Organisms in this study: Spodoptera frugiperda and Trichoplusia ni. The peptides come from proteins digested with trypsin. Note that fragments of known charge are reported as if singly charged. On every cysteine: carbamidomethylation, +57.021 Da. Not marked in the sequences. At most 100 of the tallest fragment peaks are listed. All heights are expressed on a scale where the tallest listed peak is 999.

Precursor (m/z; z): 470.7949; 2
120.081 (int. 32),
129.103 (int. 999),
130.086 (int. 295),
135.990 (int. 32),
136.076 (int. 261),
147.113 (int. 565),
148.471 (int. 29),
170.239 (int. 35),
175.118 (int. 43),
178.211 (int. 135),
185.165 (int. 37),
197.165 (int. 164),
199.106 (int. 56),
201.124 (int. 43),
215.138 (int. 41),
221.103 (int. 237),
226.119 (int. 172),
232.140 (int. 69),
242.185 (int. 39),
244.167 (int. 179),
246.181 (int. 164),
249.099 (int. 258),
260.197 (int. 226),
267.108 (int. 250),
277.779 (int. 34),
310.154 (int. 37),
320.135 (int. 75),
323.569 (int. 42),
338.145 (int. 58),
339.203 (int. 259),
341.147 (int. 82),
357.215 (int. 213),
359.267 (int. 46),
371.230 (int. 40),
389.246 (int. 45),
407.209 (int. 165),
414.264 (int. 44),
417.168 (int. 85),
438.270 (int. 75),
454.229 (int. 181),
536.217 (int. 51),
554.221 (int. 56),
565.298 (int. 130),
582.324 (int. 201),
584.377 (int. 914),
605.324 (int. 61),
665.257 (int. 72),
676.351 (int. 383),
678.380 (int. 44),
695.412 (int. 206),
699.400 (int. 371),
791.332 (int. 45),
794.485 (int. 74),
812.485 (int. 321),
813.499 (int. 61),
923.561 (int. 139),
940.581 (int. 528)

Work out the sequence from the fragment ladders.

Since the precursor at m/z 470.7949 has charge 2+, its neutral mass is 939.575 Da.

y ladder, starting at 19.018 for water plus a proton, read from the C-terminus:
y1 147.113: +128.095 = K
y2 246.181: +99.068 = V
y3 359.267: +113.086 = L/I
y5 584.377: +225.110 = perhaps P + Q (order unknown)
y6 699.400: +115.023 = D
y7 812.485: +113.085 = L/I
Delta (MH+ - last y): 128.10 = K

Series: b; read from: N-terminus; start: a proton (1.007):
b2 242.185: +241.178 = perhaps K + L/I (order unknown)
b3 357.215: +115.030 = D
b5 582.324: +225.109 = perhaps P + Q (order unknown)
b6 695.412: +113.088 = L/I
b7 794.485: +99.073 = V
Last b ion to MH+ minus water: 128.09 = K

What the steps support is KLD<gap 225.109>LVK; they leave the rest open. Any L could be I.

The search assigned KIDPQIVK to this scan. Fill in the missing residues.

The gap of 225.109 is PQ, calculated 225.111.
The whole peptide comes to 939.575 Da, against 939.575 measured.

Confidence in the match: very strong
Annotation: 129.103 is y1-H2O, 584.377 is y5, 147.113 is y1, 940.581 is p, 699.400 is y6, 812.485 is y7, 130.086 is y1-NH3, 339.203 is b3-H2O, 357.215 is b3, 695.412 is b6, 582.324 is b5, 454.229 is internal-IDPQ, 244.167 is y4++, 226.119 is internal-PQ, 246.181 is y2, 565.298 is b5-NH3, 341.147 is internal-DPQ, 438.270 is internal-PQIV, 794.485 is b7, 359.267 is y3, 678.380 is b6-NH3, 242.185 is b2